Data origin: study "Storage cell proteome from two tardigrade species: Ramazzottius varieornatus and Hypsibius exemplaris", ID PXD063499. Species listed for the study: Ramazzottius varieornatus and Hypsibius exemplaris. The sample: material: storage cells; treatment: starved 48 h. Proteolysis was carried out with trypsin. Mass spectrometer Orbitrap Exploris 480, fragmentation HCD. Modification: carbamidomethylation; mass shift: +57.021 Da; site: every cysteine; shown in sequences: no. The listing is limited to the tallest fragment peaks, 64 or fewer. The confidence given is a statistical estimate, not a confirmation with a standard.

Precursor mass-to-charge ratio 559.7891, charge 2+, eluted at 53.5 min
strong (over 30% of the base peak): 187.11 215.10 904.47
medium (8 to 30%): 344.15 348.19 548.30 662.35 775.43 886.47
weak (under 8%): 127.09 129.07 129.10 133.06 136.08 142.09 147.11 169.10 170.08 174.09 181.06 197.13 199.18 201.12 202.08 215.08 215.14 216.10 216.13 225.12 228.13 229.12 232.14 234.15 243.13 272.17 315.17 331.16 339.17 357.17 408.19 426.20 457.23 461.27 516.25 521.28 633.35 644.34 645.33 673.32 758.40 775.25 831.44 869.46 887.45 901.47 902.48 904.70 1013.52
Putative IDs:
1. DVELNSLNSK: 0.99
Modifications: none; Precursor mass error: +1.9 ppm; Organism: Ramazzottius varieornatus
Marked peaks: 147.11: y_1, 234.15: y_2, 348.19: y_3, 461.27: y_4, 548.30: y_5, 662.35: y_6, 775.43: y_7, 904.47: y_8, 215.10: b_2, 344.15: b_3, 457.23: b_4, 129.10: y_1-H2O, 216.13: y_2-H2O, 331.16: y_3-NH3, 644.34: y_6-H2O, 645.33: y_6-NH3, 758.40: y_7-NH3, 886.47: y_8-H2O, 887.45: y_8-NH3, 187.11: a_2, 174.09: internal-NS-CO, 201.12: internal-SL, 202.08: internal-NS, 215.14: internal-EL-CO, 225.12: internal-EL-H2O, 228.13: internal-LN, 229.12: internal-VE, 243.13: internal-EL, 315.17: internal-LNS, 339.17: internal-ELN-H2O, 357.17: internal-ELN